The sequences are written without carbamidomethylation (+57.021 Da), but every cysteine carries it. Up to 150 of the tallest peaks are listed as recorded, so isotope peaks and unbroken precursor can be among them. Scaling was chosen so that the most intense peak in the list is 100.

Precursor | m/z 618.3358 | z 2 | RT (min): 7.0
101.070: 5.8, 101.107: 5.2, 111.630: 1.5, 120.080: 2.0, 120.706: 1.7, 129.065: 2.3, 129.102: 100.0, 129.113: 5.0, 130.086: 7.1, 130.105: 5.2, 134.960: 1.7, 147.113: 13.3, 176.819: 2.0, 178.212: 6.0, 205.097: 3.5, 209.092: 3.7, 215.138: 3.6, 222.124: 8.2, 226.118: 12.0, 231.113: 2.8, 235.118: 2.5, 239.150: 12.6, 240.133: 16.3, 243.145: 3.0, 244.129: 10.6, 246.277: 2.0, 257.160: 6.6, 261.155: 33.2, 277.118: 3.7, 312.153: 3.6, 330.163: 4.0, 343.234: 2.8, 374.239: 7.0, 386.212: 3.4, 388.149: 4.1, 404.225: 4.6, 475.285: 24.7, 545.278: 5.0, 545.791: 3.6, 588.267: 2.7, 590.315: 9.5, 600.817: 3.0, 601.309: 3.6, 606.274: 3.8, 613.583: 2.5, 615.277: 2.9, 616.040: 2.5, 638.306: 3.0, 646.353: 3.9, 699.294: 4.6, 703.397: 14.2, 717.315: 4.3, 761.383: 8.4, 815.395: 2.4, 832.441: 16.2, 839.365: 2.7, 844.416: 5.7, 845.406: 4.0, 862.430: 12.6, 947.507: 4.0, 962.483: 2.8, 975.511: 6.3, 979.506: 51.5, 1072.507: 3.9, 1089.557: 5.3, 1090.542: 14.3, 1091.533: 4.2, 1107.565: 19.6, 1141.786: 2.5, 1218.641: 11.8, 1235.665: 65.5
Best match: KQFELDTLNK 99%
Chemical formula: C55H90N14O18 | Theoretical neutral mass: 1234.6558 Da | Precursor mass error: +1.0 ppm | Cleavages seen: 9 of 9 | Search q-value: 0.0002 | Observed mass: 1234.657 Da | Residues whose order the peaks leave open: none
Fragment matches: 147.11: y1; 261.16: y2; 374.24: y3; 475.29: y4; 590.32: y5; 703.40: y6; 832.44: y7; 979.51: y8; 1107.57: y9; 257.16: b2; 404.23: b3; 646.35: b5; 761.38: b6; 862.43: b7; 975.51: b8; 1089.56: b9; 545.28: b9 2+; 129.10: y1-H2O; 130.09: y1-NH3; 243.15: y2-H2O; 244.13: y2-NH3; 962.48: y8-NH3; 1090.54: y9-NH3; 239.15: b2-H2O; 240.13: b2-NH3; 844.42: b7-H2O; 845.41: b7-NH3; 101.11: a1; 1235.67: precursor; 215.14: int TL; 277.12: int FE; 312.15: int LDT-H2O; 330.16: int LDT; 101.07: immonium Q; 120.08: immonium F; 130.11: y1-H2O isotope

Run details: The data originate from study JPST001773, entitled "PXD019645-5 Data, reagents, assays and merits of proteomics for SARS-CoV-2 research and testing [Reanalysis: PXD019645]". The digestion used trypsin. The instrument in this experiment was Orbitrap Fusion Lumos.